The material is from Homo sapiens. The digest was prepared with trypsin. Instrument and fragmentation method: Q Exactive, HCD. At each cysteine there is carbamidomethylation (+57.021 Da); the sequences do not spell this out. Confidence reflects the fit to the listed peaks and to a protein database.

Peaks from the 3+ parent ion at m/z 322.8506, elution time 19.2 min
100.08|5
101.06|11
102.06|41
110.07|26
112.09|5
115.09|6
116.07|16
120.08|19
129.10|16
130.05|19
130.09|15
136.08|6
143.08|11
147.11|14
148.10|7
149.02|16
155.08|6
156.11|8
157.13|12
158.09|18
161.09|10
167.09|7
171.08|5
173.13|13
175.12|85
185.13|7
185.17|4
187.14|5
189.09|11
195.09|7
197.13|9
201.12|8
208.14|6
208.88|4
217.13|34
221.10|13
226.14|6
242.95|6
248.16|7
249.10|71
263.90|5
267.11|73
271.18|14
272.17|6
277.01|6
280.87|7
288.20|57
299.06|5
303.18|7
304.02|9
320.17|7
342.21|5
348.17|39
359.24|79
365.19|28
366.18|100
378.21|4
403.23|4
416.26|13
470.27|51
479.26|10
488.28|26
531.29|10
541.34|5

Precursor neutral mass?
Mass (neutral) 965.530 Da, computed as (m/z − 1.00728) × 3.

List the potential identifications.
EHVIEALR (99%)

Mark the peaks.
175.12 y1+, 288.20 y2+, 359.24 y3+, 488.28 y4+, 267.11 b2+, 366.18 b3+, 479.26 b4+, 158.09 y1-NH3+, 271.18 y2-NH3+, 342.21 y3-NH3+, 470.27 y4-H2O+, 249.10 b2-H2O+, 348.17 b3-H2O+, 102.06 a1+, 157.13 internal AL-CO, 185.13 internal AL, 110.07 H immonium, 112.09 R-NH3 immonium